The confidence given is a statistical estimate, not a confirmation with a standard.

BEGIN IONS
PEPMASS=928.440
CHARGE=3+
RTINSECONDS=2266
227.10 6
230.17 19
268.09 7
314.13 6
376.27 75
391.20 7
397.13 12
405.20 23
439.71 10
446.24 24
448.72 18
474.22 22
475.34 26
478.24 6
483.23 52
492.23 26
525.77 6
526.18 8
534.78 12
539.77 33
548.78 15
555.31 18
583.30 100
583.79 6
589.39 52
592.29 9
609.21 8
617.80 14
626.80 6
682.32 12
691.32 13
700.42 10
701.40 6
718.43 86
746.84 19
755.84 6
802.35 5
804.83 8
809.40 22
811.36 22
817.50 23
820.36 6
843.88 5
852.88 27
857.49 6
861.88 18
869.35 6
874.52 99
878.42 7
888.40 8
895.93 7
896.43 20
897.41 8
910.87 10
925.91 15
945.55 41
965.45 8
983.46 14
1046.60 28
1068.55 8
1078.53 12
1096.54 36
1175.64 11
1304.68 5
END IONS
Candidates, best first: {"(tmt)-SEHPESSLSS(ph)EEETAGVENVK(tmt)": "probable"}
Elemental formula: C107[13C]8H186N27[15N]2O48P
Organism: Homo sapiens
Neutral mass: 2782.298 Da
Order not shown by the fragments: S1-E2, P4-E5, S10-E11
Fragment matches: 227.10 is internal PE | 230.17 is intact tag | 314.13 is internal PES | 376.27 is y1 | 405.20 is b5(2+) | 439.71 is b6-18(2+) | 446.24 is b2 | 448.72 is b6(2+) | 475.34 is y2 | 483.23 is b7-18(2+) | 492.23 is b7(2+) | 539.77 is b8-18(2+) | 548.78 is b8(2+) | 555.31 is a3 | 583.30 is b3 | 589.39 is y3 | 592.29 is b9(2+) | 626.80 is b10-98(2+) | 691.32 is b11-98(2+) | 700.42 is y4-18 | 701.40 is y4-17 | 718.43 is y4 | 755.84 is b12-98(2+) | 804.83 is b12(2+) | 809.40 is b5 | 817.50 is y5 | 820.36 is b13-98(2+) | 857.49 is y6-17 | 869.35 is b13(2+) | 874.52 is y6 | 878.42 is b6-18 | 896.43 is b6 | 910.87 is b14-18(2+) | 945.55 is y7 | 965.45 is b7-18 | 983.46 is b7 | 1046.60 is y8 | 1068.55 is a8 | 1078.53 is b8-18 | 1096.54 is b8 | 1175.64 is y9 | 1304.68 is y10

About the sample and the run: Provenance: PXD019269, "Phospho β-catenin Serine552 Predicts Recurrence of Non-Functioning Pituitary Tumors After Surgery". The sample is from Homo sapiens. Phosphoproteomic comparison of non-functioning pituitary neuroendocrine tumours grouped as non-invasive/non-recurrent, invasive and recurrent, aiming to find phosphorylation markers of recurrence after surgery. Tumour lysates were pooled per subgroup, TMT 4-plex labelled, combined, fractionated into 12 fractions and each fraction run in duplicate. Experimental condition: material: pituitary tumour tissue; clinical group: non-functioning pituitary tumour; extract: TiO2 phosphopeptide enrichment; tmt channels: non-invasive/non-recurrent (126), invasive (127, 129), recurrent (130); fraction: bRPLC fraction 2. For digestion, trypsin was used. Instrument: LTQ Orbitrap, HCD.